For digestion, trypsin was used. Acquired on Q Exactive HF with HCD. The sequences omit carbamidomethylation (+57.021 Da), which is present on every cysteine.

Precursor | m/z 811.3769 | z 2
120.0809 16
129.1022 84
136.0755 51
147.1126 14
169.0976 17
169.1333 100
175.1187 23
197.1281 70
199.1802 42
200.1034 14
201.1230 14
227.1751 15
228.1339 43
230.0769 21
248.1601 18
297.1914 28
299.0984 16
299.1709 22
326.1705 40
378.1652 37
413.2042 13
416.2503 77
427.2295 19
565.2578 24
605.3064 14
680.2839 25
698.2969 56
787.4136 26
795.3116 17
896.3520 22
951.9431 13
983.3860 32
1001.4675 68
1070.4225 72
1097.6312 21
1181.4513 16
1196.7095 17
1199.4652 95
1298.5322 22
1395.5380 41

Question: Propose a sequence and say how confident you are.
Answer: {"IIPVESSTDDVCMR": "90%"}

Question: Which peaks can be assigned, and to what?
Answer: 175.1187 is y1+, 565.2578 is y4+, 680.2839 is y5+, 795.3116 is y6+, 896.3520 is y7+, 983.3860 is y8+, 1070.4225 is y9+, 1199.4652 is y10+, 1298.5322 is y11+, 698.2969 is y12++, 227.1751 is b2+, 1181.4513 is y10-H2O+, 199.1802 is a2+, 326.1705 is internal PVE, 413.2042 is internal PVES
Likely also present: VQAQVQAQLGAIPAKT, 2+, precursor 811.96. Ions: 228.1339 is b2+, 248.1601 is y2+, 299.1709 is b3+, 416.2503 is y4+, 427.2295 is b4+, 1097.6312 is y11+